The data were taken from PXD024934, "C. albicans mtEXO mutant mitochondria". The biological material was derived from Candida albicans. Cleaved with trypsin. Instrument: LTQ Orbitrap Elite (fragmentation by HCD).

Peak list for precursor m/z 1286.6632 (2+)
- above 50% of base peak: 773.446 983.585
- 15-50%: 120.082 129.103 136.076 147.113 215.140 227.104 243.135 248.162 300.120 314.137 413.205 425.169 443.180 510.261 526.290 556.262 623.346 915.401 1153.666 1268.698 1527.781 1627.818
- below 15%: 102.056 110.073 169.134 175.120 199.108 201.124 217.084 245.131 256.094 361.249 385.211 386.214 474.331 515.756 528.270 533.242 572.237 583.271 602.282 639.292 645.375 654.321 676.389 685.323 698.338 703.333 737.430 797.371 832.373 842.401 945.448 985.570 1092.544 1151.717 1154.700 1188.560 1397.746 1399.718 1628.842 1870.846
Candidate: ELFPESELTEEN(+0.98)GIPLPSDIITK (90%)
Elemental formula: C115H182N24O42; Calculated mass: 2571.2843 Da; Mass error: +10.7 ppm; Backbone bonds with an ion: 14 of 22; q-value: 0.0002; Protein: Electron transfer flavoprotein-ubiquinone oxidoreductase (CAALFM_C501960CA, A0A1D8PNB3); Location: 120-142; Protein's organism: Candida albicans
What each peak is:
ion	m/z
y9	983.585
y7	773.446
immonium F	120.082
b2	243.135
int(PE)	227.104
a2	215.140
int(PESE)	443.180
y1-H2O	129.103
int(PESEL)	556.262
y15	1627.818
y12	1268.698
int(LPSD)	413.205
y11	1153.666
int(PES)	314.137
y2	248.162
int(PSD)	300.120
y1	147.113
int(PLPSD)	510.261
int(PSDII)	526.290
int(PLPSDI)	623.346
a1	102.056
int(PE-CO)	199.108
b6	703.333
int(ES)	217.084
y13	1397.746
y3	361.249
b7	832.373
y6	676.389
y4	474.331
b8	945.448
b6-H2O	685.323
int(FP)	245.131